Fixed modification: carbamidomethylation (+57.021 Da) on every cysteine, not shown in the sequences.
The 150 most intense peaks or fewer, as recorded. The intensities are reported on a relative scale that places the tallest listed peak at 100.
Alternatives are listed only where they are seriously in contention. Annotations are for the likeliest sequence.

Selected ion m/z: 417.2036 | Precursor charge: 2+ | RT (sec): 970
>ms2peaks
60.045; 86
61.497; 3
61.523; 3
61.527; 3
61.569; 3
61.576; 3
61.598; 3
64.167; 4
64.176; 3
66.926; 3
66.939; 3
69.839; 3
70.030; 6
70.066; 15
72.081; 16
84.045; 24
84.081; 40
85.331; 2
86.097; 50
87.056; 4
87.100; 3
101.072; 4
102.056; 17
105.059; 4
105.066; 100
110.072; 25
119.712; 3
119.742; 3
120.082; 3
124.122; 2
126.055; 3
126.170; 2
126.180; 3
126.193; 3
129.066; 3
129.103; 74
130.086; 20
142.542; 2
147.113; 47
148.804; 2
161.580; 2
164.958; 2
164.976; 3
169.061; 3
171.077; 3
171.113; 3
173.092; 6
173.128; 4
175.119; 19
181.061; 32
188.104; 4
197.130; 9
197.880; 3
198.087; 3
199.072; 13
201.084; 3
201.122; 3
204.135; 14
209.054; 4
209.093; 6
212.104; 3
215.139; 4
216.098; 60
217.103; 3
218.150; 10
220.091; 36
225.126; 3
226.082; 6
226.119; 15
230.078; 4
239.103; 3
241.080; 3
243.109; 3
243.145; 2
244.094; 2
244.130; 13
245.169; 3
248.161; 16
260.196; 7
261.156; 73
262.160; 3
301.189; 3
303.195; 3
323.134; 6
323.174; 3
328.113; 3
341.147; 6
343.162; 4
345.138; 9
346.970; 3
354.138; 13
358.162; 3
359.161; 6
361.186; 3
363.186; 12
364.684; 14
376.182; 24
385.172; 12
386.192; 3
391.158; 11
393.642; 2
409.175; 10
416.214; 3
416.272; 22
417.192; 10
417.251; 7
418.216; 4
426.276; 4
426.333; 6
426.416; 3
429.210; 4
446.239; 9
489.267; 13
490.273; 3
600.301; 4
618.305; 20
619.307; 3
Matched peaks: a_1 60.045 | immonium E-H2O 84.045 | immonium K-NH3 84.081 | immonium L/I 86.097 | immonium N 87.056 | immonium L/I 13C 87.100 | immonium Q 101.072 | immonium E 102.056 | y_1-H2O 129.103 | y_1-NH3 130.086 | y_1 147.113 | a_2 188.104 | b_2-H2O 198.087 | b_2-NH3 199.072 | b_2 216.098 | b_2 13C 217.103 | y_2-H2O 243.145 | y_2-NH3 244.130 | y_2 261.156 | y_2 13C 262.160 | b_3-NH3 328.113 | int. IDN 343.162 | b_3 345.138 | int. EID 358.162 | y_3-NH3 359.161 | y_6-H2O++ 364.684 | y_3 376.182 | y_4 489.267 | y_4 13C 490.273 | y_5-H2O 600.301 | y_5 618.305 | y_5 13C 619.307
Potential peptides:
* SQEIDNK: 98%
PTMs: none
Molecular formula: C33H56N10O15
Calculated monoisotopic mass: 832.3927 Da
Precursor mass error: -0.0 ppm
Explained intensity: 51%
Backbone bonds with an ion: 5 of 6
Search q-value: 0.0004
Measured neutral mass: 832.393 Da

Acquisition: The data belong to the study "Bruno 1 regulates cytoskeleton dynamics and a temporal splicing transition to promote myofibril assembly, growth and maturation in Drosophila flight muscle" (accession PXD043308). Taxonomy: Drosophila melanogaster. The study examines how the CELF family RNA-binding protein Bruno 1 (Bru1) controls myofibril assembly, growth and maturation and a developmental splicing transition in Drosophila indirect flight muscle. Whole-proteome label-free mass spectrometry compared control (w1118) and bru1 mutant (bru1M2) flight muscle at 72 h after puparium formation and in 1-day adults, with 4 biological replicates per genotype, alongside mRNA-Seq. Sample details: material: flight muscle. The protease used was trypsin. The instrument was Q Exactive HF, and the fragmentation method was HCD.